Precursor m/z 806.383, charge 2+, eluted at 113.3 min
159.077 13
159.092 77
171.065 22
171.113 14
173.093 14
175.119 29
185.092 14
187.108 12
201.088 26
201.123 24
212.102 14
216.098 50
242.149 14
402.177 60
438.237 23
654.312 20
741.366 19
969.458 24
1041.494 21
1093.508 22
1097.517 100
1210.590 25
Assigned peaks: 438.237 y4, 654.312 y6, 969.458 y9, 1097.517 y11, 1210.590 y12, 216.098 b2, 402.177 b3, 187.108 y2-NH3, 1041.494 b10-H2O, 159.077 internal AS, 171.113 internal LG, 242.149 internal LGA, 159.092 immonium W
Suggested sequence: TNWLGASVETDSFGK
Confidence: 90%
Modified residues: none; Formula: C71H106N18O25; From protein: Nucleoside-diphosphate kinase (THAPSDRAFT_2386, B8BU77)

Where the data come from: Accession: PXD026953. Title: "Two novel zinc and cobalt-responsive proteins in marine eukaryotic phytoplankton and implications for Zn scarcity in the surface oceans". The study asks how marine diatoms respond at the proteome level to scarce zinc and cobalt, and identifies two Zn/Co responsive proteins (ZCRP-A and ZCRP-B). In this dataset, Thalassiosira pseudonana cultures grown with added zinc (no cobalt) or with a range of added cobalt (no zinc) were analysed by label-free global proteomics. Sample conditions: organism: Thalassiosira pseudonana; strain: CCMP1335; material: whole cells; treatment: cobalt added (no zinc); time: log phase; medium: EDTA-buffered trace metal seawater medium. Digestion was done with trypsin. Instrument of acquisition: Q Exactive.